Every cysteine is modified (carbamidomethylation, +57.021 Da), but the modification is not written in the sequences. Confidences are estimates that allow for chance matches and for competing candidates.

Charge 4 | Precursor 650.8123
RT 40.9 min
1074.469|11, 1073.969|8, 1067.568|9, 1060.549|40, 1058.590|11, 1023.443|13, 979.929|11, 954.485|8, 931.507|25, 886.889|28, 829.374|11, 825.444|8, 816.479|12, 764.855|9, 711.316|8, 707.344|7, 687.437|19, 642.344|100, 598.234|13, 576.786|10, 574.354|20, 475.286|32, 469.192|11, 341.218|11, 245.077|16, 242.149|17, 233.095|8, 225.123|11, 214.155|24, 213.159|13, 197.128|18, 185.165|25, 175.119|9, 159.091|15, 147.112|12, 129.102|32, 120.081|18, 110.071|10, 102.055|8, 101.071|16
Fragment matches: y15++ (886.889), a2 (185.165), imm. Q (101.071), imm. W (159.091), b2 (213.159), y17++ (1023.443), y18++ 13C (1074.469), b3 (341.218), y16++ (979.929), y14++ (829.374), y10++ (576.786), y1 (175.119), y13++ (764.855), imm. E (102.055), y18++ (1073.969), y12++ (707.344)
Assignment: VLQLTSWDEDAW[+3.9949]ASKDTEAM[+15.9949]KR
Confidence: good, 85%
Modified residues: oxidation to kynurenine on W12 and oxidation on M20
Intensity explained: 30%
Bond coverage: 11 of 21
Source protein: Vinculin (VCL, P18206)
Position in protein: 247-268
Order taken from the database: V1-L2, A11-W12, A13-K21

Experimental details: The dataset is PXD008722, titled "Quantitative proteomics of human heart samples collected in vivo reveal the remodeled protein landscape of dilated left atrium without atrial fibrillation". In terms of species, the sample is from Homo sapiens. Experimental condition: material: right atrium biopsy; clinical group: mitral valve regurgitation; fraction: 9. Digestion was done with trypsin. Fragment spectra were generated by HCD and measured on Q Exactive.